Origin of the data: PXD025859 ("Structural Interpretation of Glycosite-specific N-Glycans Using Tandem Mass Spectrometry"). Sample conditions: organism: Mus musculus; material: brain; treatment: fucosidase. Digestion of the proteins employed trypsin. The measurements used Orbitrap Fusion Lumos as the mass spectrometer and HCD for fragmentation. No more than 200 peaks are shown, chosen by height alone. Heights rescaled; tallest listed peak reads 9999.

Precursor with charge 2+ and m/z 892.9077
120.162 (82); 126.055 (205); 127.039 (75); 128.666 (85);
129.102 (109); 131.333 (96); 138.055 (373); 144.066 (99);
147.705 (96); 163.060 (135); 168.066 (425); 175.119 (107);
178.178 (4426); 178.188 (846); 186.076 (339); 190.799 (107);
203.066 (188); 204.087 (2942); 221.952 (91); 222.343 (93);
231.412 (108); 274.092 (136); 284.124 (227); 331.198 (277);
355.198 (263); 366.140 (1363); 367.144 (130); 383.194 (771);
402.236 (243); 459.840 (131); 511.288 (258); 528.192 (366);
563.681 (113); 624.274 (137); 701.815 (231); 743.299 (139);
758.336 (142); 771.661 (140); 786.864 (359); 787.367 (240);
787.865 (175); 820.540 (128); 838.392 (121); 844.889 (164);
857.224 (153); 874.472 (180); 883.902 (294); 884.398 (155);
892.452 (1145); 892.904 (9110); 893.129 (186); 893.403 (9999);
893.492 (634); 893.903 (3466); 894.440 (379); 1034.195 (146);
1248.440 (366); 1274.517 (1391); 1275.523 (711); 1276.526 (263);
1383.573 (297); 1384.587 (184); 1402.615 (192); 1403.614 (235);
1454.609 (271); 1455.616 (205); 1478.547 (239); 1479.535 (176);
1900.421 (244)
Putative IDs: {"PDAVKPDDWDEDAPSK": "90%"}
Precursor error: +6.0 ppm
Protein match: Calnexin (Canx, P35564)
Position in protein: 297-312
Species: Mus musculus
Residues the ladder does not order: P1-D2, P6-D8, W9-D12, P14-K16
Ion assignments:
y3: 331.198
y4: 402.236
y11: 1274.517
y12: 1402.615
y12^2: 701.815
y14^2: 786.864
b3: 284.124
b4: 383.194
b5: 511.288
b8: 838.392
b12: 1383.573
b13: 1454.609
y1-H2O: 129.102
a4: 355.198
precursor-H2O^2: 883.902
precursor^2: 892.904
y14^2 isotope: 787.367
y14^2 2nd isotope: 787.865
precursor-H2O^2 isotope: 884.398
precursor^2 isotope: 893.403
precursor^2 2nd isotope: 893.903
y11 isotope: 1275.523
y11 2nd isotope: 1276.526
b12 isotope: 1384.587
y12 isotope: 1403.614
b13 isotope: 1455.616